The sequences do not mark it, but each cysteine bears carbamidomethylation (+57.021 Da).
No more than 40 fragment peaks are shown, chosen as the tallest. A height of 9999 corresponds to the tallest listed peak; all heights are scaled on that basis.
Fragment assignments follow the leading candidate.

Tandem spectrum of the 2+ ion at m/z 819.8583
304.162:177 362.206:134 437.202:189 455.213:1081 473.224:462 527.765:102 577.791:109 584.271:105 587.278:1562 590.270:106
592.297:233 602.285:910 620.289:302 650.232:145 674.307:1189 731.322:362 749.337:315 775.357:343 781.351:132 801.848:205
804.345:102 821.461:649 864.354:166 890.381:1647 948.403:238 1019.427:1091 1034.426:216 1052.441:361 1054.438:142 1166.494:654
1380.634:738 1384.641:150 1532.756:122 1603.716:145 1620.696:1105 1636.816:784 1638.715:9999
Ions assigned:
ion	m/z
y2 +ER	304.162
y5 +PAD	587.278
y6 +S	674.307
y7 +T	775.357
y8 +D	890.381
y9 +E	1019.427
y10 +F	1166.494
y11 +K(hib)	1380.634
b3 +EEK(hib)	473.224
b4 +F	620.289
b5 +E	749.337
b6 +D	864.354
b8 +TS	1052.441
b3-H2O	455.213
b4-H2O	602.285
b5-H2O	731.322
b8-H2O	1034.426
a4	592.297
parent	1638.715
int. K(hib)F	362.206
Possible peptides:
- EEK(hib)FEDTSPADER, probability 90%
Chemical formula: C68H103N17O30
Calculated mass: 1637.7057 Da
Precursor mass error: -2.2 ppm
Backbone bonds with an ion: 8 of 12
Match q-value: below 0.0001
Source protein: Heat shock protein 75 kDa, mitochondrial (Trap1, Q9CQN1)
Position in protein: 563-575
Stretches of unproven order: P9-D11, E12-R13

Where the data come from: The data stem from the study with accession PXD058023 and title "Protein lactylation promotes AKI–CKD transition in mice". Derived from Mus musculus. Recorded for this sample: material: kidney. Proteolysis: trypsin. Analysis was carried out on timsTOF Pro. Multiply charged fragments may be listed at their singly charged m/z, since the data were charge-deconvoluted.